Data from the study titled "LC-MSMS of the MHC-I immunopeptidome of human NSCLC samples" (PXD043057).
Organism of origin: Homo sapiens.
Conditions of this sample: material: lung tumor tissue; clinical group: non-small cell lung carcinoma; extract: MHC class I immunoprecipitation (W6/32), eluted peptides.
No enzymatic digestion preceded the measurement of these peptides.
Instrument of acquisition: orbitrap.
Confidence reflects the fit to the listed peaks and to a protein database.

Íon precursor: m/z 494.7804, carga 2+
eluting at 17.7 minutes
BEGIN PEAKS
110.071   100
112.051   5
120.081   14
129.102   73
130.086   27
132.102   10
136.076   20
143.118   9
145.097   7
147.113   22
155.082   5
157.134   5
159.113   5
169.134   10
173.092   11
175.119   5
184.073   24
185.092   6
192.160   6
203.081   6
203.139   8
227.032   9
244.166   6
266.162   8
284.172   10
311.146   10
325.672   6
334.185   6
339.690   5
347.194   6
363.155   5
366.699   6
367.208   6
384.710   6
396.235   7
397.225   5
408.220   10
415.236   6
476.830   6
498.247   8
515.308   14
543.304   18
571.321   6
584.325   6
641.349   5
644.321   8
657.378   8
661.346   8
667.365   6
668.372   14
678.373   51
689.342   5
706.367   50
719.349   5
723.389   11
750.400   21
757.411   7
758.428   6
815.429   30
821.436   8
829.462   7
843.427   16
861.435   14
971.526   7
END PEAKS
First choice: RQKNGTTAL (fairly confident, 90%)
PTMs: none | Monoisotopic mass: 987.5461 Da | Precursor mass error: +0.1 ppm | Intensity explained: 10% | Bond coverage: 3 of 8 | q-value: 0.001 | From protein: M-phase phosphoprotein 8 (MPHOSPH8, Q99549) | Location: 630-638 | Order taken from the database: R1-G5
Peak identities:
mz,ion
132.102,y1
203.139,y2
334.185,b6-H2O^2
384.710,b7-H2O^2
396.235,b3-NH3
408.220,y8-NH3^2
584.325,b5
667.365,b6-H2O
815.429,y8-NH3